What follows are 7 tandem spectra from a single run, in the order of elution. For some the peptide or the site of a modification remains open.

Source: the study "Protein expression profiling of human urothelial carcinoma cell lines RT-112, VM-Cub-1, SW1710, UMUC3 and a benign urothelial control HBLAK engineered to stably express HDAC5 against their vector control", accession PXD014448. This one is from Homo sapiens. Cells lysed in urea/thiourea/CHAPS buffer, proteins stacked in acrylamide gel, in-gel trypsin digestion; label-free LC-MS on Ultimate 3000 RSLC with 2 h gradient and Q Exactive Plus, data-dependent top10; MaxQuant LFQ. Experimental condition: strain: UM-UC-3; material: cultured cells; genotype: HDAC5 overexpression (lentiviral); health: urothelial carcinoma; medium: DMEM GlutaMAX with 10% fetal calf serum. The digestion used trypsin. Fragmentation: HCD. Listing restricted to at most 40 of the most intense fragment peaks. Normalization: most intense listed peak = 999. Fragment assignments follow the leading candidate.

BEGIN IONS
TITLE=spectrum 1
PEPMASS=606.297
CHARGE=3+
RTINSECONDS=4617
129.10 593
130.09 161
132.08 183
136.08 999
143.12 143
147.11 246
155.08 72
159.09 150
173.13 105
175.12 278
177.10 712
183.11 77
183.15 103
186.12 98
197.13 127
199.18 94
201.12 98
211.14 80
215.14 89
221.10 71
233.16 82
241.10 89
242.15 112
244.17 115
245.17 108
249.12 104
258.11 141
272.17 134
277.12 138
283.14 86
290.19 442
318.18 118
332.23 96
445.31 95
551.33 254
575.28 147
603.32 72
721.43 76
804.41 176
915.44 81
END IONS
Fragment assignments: 147.11: y1, 332.23: y3, 445.31: y4, 804.41: y7, 318.18: b2, 575.28: b4, 129.10: y1-H2O, 130.09: y1-NH3, 915.44: y8-NH3, 177.10: a1, 290.19: a2, 186.12: int. GK, 242.15: int. LQ, 249.12: int. EF-CO, 258.11: int. QE, 277.12: int. EF, 136.08: Imm-Y
Leading candidate: (+57.02)-FLQEFYQDDELGKK
Confidence in the match: possible, 40%
Also possible: other (possible, 60%)

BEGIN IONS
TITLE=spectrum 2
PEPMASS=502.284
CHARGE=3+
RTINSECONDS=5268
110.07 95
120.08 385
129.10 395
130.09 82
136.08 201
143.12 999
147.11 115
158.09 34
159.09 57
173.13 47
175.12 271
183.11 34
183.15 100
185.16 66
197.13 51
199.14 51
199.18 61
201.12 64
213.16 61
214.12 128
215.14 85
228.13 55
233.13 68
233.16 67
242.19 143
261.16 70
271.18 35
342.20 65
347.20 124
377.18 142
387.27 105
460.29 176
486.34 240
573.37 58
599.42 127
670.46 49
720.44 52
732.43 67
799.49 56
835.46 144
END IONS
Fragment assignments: 175.12: y1, 347.20: y3, 460.29: y4, 573.37: y5, 720.44: y6, 835.46: y7, 158.09: y1-NH3, 143.12: a1, 197.13: int. LT-H2O, 215.14: int. LT, 233.16: int. FL-CO, 242.19: int. IK, 261.16: int. FL, 120.08: Imm-F
Leading candidate: (+57.02)-IEEIKDFLLTAR
Confidence in the match: likely, 70%
Also possible: other (unlikely, 30%)

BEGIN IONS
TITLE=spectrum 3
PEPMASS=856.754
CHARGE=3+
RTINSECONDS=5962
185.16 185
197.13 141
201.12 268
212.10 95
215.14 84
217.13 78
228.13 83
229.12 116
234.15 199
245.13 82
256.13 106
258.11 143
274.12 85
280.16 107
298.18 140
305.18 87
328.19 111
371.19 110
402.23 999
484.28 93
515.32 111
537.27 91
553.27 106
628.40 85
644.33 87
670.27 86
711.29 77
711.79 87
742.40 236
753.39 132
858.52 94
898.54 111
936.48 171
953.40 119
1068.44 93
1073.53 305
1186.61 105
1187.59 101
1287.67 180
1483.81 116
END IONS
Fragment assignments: 234.15: y2, 305.18: y3, 402.23: y4, 515.32: y5, 628.40: y6, 953.40: b9, 1068.44: b10, 1483.81: y14-NH3, 742.40: y14-NH3 2+, 212.10: int. GPG, 256.13: int. PAS, 371.19: int. IQE, 484.28: int. IQEI
Leading candidate: N(+0.98)GPGFHNDIDSNSTIQEILIPASK
Confidence in the match: likely, 65%
Also possible: NGPGFHN(+0.98)DIDSNSTIQEILIPASK (unlikely, 15%); other (unlikely, 20%)

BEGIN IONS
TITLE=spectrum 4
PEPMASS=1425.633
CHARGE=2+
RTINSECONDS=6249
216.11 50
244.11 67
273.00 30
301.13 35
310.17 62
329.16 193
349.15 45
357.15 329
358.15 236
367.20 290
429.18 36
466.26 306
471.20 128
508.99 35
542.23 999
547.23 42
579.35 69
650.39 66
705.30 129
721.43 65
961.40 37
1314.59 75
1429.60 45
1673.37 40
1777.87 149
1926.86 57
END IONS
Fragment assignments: 310.17: y2, 367.20: y3, 466.26: y4, 579.35: y5, 650.39: y6, 721.43: y7
Leading candidate: MAGWN(+0.98)AYIDNLMADGTC(+57.02)QDAAIVGYK via the M+1 peak
Confidence in the match: unlikely, 25%
Also possible: MAGWNAYIDN(+0.98)LMADGTC(+57.02)QDAAIVGYK via the M+1 peak (unlikely, 25%); MAGWNAYIDNLMADGTC(+57.02)Q(+0.98)DAAIVGYK via the M+1 peak (unlikely, 5%); MAGWNAYIDNLMADGTC(+57.02)QDAAIVGYK via the M+2 peak (unlikely, 5%); other (possible, 40%)

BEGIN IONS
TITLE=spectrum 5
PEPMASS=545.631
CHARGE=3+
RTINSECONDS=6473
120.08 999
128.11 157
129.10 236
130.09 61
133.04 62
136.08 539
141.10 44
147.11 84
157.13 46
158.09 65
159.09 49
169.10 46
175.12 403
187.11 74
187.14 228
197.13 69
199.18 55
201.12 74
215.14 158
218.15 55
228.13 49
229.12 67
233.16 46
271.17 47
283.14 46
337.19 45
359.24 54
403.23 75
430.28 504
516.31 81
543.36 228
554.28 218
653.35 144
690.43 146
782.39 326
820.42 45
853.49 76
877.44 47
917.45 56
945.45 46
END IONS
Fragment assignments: 175.12: y1, 359.24: y3, 430.28: y4, 543.36: y5, 690.43: y6, 853.49: y7, 554.28: b4, 653.35: b5, 782.39: b6, 945.45: b7, 158.09: y1-NH3, 271.17: y2-NH3, 201.12: int. VE-CO, 229.12: int. VE, 403.23: int. FIAA, 120.08: Imm-F, 136.08: Imm-Y, 159.09: Imm-W
Leading candidate: (+57.02)-RPGWVEYFIAALR
Confidence in the match: likely, 65%
Also possible: other (unlikely, 35%)

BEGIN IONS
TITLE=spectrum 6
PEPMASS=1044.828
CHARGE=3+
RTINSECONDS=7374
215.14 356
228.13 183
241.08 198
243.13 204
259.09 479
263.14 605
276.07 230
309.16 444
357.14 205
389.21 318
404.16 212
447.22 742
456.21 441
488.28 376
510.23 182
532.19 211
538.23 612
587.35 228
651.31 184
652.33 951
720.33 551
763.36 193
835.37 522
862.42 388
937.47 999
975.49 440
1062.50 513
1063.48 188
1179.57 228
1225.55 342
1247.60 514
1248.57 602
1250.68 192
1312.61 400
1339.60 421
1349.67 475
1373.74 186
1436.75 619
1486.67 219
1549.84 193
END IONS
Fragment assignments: 447.22: y4, 720.33: y6, 835.37: y7, 1062.50: y9, 1225.55: y10, 1339.60: y11, 1486.67: y12, 488.28: b5, 587.35: b6, 862.42: b8, 975.49: b9, 456.21: int. PAGTE
Leading candidate: VGLFAVC(+57.02)DIPAGTELTFNYNLDC(+57.02)LGNEK via the M+2 peak
Confidence in the match: probable, 90%

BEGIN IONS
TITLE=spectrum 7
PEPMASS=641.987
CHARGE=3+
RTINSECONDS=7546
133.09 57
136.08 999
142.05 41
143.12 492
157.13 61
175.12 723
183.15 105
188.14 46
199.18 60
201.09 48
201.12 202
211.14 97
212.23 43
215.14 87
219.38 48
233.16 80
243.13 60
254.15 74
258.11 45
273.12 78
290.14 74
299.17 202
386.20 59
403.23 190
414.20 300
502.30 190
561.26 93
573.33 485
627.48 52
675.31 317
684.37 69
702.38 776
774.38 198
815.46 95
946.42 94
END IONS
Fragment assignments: 175.12: y1, 290.14: y2, 403.23: y3, 502.30: y4, 573.33: y5, 702.38: y6, 815.46: y7, 299.17: b2, 414.20: b3, 561.26: b4, 675.31: b5, 774.38: b6, 946.42: b8, 273.12: y2-NH3, 684.37: y6-H2O, 143.12: a1, 386.20: a3, 201.09: int. EA, 136.08: Imm-Y
Leading candidate: (+57.02)-LQDFNVGDYIEAVLDR
Confidence in the match: likely, 75%
Also possible: other (unlikely, 25%)